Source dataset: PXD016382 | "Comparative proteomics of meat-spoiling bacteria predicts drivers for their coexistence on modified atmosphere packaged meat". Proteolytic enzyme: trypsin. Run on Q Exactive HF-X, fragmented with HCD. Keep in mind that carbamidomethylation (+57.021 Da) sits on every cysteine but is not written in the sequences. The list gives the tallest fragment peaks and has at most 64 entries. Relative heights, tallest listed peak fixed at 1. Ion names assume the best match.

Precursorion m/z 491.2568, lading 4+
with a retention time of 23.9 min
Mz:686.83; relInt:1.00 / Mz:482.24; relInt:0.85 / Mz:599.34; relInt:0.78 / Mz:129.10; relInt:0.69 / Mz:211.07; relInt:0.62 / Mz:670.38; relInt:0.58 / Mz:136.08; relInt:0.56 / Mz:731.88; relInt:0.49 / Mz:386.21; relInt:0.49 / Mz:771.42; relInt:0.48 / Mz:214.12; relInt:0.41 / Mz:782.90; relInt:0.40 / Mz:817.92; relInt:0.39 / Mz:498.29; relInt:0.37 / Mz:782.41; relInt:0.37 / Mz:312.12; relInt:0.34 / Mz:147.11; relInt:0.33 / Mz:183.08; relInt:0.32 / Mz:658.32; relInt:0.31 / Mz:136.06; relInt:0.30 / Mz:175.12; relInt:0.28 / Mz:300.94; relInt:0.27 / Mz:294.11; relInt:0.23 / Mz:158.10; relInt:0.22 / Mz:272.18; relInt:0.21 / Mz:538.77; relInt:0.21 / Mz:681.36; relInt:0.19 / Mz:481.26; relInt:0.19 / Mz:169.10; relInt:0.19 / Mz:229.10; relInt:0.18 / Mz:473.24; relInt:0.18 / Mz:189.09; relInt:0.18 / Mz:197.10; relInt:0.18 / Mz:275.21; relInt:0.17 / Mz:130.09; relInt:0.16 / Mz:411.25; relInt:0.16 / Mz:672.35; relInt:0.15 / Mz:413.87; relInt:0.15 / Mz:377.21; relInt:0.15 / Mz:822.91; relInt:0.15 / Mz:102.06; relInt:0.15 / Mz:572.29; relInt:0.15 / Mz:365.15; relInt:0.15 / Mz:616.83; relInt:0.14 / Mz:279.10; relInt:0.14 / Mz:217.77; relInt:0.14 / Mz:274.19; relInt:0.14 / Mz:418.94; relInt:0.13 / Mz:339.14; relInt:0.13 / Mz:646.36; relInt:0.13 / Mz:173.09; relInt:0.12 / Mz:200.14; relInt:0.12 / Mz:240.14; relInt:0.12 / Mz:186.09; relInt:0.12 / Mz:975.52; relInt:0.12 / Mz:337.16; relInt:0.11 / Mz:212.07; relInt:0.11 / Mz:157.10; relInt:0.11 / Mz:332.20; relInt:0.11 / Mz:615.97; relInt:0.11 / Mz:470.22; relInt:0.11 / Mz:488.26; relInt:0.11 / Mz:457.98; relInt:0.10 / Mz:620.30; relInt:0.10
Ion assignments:
102.06	imm E
129.10	y1-H2O+
130.09	y1-NH3+
147.11	y1+
197.10	b2-NH3+
214.12	b2+
275.21	y2+
482.24	b5-H2O+
488.26	y8++
616.83	y10++
646.36	y5+
672.35	y11-H2O++
681.36	y11++
731.88	y12++
782.41	y13++
782.90	y13++ isotope
817.92	y14++
975.52	y8+
Likeliest peptide: VNNATTEEKESLNQEKK
Estimated probability: 0.99
Mods: none
Formula: C80H136N24O33
Monoisotopic mass: 1960.9702 Da
Precursor error: +14.2 ppm
Cleavages seen: 10 of 16
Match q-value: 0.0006
Source protein: Uncharacterized protein (CKN69_01245, A0A7Z8D0J4)
Residues: 155-171
Order not shown by the fragments: V1-N2, E8-K9, E10-L12, N13-E15